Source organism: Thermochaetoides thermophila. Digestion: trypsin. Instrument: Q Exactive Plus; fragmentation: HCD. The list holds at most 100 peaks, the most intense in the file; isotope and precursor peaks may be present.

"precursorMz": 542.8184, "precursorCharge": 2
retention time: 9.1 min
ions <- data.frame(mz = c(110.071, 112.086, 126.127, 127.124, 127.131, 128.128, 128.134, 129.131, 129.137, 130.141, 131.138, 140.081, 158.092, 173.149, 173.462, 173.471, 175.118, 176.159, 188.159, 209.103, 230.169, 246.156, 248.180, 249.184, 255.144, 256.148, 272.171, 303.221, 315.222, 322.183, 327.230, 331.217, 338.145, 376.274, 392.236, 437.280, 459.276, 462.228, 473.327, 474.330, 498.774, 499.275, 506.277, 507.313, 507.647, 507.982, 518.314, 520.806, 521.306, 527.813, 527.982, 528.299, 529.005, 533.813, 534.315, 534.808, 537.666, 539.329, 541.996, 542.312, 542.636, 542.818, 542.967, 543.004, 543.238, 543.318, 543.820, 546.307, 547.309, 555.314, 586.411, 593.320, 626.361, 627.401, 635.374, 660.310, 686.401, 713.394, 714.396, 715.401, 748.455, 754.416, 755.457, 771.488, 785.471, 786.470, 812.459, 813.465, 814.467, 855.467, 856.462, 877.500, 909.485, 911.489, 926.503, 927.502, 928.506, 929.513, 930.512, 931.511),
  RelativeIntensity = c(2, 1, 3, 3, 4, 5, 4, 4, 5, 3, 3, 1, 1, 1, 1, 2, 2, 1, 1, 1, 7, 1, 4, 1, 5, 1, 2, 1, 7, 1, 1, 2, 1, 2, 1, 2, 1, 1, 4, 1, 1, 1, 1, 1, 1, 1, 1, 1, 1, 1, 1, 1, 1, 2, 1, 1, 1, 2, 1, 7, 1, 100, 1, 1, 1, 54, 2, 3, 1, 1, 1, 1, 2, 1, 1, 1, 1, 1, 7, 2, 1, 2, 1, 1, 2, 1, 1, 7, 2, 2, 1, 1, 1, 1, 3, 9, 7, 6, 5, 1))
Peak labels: y1 (175.118); y2 (272.171); y5 (539.329); y6 (626.361); y7 (754.416); b1 (331.217); b2 (459.276); b3 (546.307); b5 (714.396); b6 (813.465); y1-NH3 (158.092); y2-NH3 (255.144); b3-H2O (528.299); a1 (303.221); a3 (518.314); a5 (686.401); a6 (785.471); precursor-H2O++ (533.813); precursor++ (542.818); imm(R-NH3) (112.086); cleaved tag (230.169); reporter ion (126.127); reporter ion (127.124); reporter ion (127.131); reporter ion (128.128); reporter ion (128.134); reporter ion (129.131); reporter ion (129.137); reporter ion (130.141); reporter ion (131.138); y2-NH3 iso1 (256.148); precursor-H2O++ iso1 (534.315); b3 iso1 (547.309); b5 iso1 (715.401); a6 iso1 (786.470); b6 iso1 (814.467)
Rank 1: (+229.16)-TQSPAVPR 99%
Modifications: a TMT 6/10/11-plex tag on the N-terminus
Precursor mass error: -1.6 ppm
Share of listed intensity explained: 56%
Cleavages seen: 6 of 7
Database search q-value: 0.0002
Species: Chaetomium thermophilum
Neutral mass: 1083.622 Da
Residues the ladder does not order: P4-A5